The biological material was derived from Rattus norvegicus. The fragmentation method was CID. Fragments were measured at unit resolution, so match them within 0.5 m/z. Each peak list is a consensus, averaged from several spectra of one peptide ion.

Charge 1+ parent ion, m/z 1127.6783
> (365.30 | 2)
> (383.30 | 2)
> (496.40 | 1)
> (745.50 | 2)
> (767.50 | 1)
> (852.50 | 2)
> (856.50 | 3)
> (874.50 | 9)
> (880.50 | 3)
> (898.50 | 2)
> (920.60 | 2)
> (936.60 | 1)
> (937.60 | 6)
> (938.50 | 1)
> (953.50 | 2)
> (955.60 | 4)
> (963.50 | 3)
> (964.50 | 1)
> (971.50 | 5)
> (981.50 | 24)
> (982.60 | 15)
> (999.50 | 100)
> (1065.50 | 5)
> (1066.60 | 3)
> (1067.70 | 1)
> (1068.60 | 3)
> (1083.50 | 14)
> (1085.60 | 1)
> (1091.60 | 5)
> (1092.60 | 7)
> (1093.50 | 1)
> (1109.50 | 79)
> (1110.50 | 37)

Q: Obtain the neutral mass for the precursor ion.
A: The m/z less the proton mass (1.00728), all multiplied by 1, is 1126.671 Da.

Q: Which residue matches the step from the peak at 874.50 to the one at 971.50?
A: Taking the difference yields 97.00, in agreement with proline (P), residue mass 97.05.

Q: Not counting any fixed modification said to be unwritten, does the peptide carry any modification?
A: None to report.

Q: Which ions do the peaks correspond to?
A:
precursor-H2O 1109.50
b9 981.50
b9 isotope 982.60
y8 874.50
y9 971.50
b8 880.50
b9-H2O 963.50

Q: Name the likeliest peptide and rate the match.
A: RPELGITLTK (99%)

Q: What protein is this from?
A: Glycogenin-1 (Gyg1, O08730), residues 77 to 86.

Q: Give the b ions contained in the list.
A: b8 and b9.

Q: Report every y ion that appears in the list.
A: y8 and y9.

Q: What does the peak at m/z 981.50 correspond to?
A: m/z 981.50 is identified as b9, representing the first 9 residues (RPELGITLT), charge 1+.